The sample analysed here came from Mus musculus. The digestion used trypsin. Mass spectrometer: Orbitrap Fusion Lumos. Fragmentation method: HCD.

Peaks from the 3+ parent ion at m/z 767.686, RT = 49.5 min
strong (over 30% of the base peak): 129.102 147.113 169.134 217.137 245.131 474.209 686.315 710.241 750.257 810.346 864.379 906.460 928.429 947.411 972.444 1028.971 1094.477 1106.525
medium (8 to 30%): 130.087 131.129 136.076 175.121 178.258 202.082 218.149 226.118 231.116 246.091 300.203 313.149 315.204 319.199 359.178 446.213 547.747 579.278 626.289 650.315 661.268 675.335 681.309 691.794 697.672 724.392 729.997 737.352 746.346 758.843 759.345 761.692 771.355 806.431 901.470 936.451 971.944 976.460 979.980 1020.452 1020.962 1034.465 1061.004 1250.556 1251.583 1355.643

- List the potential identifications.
  LMNSKGEYQGVFHC[Carbamidomethyl]AMETAK (99%)

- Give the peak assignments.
  129.10 = y_1-18, 130.09 = y_1-17, 136.08 = imm(Y), 147.11 = y_1, 202.08 = internal NS, 217.14 = a_2, 218.15 = y_2, 245.13 = b_2, 246.09 = internal MN, 319.20 = y_3, 359.18 = b_3, 446.21 = b_4, 474.21 = y_8(2+), 547.75 = y_9(2+), 579.28 = y_5, 650.32 = y_6, 681.31 = y_12-17(2+), 686.32 = y_18(3+), 730.00 = y_19(3+), 737.35 = b_13-18(2+), 746.35 = b_13(2+), 761.69 = prec-18(3+), 771.36 = y_13(2+), 810.35 = y_7, 864.38 = y_15(2+), 928.43 = y_16(2+), 947.41 = y_8, 971.94 = y_17(2+), 972.44 = y_17(2+) iso1, 1020.45 = y_18-17(2+), 1020.96 = y_18-17(2+) iso1, 1028.97 = y_18(2+), 1034.47 = b_9-17, 1094.48 = y_9, 1250.56 = y_11